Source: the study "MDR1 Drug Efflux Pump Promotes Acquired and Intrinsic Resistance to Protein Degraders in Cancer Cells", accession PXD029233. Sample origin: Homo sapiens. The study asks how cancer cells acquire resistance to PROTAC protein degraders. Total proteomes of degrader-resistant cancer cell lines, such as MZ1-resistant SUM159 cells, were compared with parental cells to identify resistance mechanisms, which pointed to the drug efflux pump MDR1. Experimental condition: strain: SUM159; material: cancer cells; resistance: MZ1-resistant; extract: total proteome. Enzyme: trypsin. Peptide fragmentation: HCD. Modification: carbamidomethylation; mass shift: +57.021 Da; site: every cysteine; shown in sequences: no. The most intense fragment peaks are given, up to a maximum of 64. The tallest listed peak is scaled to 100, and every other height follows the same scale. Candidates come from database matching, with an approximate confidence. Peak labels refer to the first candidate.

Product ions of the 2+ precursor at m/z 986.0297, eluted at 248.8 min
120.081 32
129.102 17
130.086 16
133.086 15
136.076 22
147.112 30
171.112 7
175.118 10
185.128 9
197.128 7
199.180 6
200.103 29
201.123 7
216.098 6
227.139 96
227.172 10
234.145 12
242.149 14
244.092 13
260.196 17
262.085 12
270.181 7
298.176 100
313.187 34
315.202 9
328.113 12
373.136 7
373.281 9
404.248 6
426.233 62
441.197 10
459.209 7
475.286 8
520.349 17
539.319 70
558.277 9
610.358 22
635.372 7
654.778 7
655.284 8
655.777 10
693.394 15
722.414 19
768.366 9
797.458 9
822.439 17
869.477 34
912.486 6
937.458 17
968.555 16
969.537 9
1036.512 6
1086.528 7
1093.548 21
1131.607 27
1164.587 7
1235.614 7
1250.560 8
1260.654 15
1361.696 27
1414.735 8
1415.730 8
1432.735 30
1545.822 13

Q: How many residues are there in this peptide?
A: Length: 17 residues.

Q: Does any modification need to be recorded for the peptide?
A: Yes. Mods: acetylation on the N-terminus.

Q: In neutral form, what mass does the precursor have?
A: Applying (m/z − 1.00728) × 2 yields 1970.045 Da.

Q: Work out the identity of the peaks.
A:
- 147.112: y1 +K
- 260.196: y2 +L
- 373.281: y3 +L
- 520.349: y4 +F
- 635.372: y5 +D
- 722.414: y6 +S
- 869.477: y7 +F
- 1131.607: y9 +YV
- 1260.654: y10 +E
- 1361.696: y11 +T
- 1432.735: y12 +A
- 1545.822: y13 +L
- 227.139: b2 +(+42.01)-AI
- 298.176: b3 +A
- 426.233: b4 +Q
- 539.319: b5 +L
- 610.358: b6 +A
- 129.102: y1-18
- 130.086: y1-17
- 1414.735: y12-18
- 693.394: b7-18
- 822.439: b8-18
- 270.181: a3
- 185.128: internal IA
- 200.103: internal AQ
- 242.149: internal QL
- 313.187: internal IAQ
- 120.081: Imm-F
- 136.076: Imm-Y
- 1415.730: y12-18 M+1

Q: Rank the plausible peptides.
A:
1) (+42.01)-AIAQLATEYVFSDFLLK, 0.99

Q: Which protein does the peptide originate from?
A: Pannexin-1 (PANX1, Q96RD7), residues 2 to 18.

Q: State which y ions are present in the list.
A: y1, y2, y3, y4, y5, y6, y7, y9, y10, y11, y12 and y13.

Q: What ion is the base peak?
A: The identity of the m/z 298.176 peak is b3: the first 3 residues (AIA), charge 1+.

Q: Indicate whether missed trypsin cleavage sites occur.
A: No missed sites.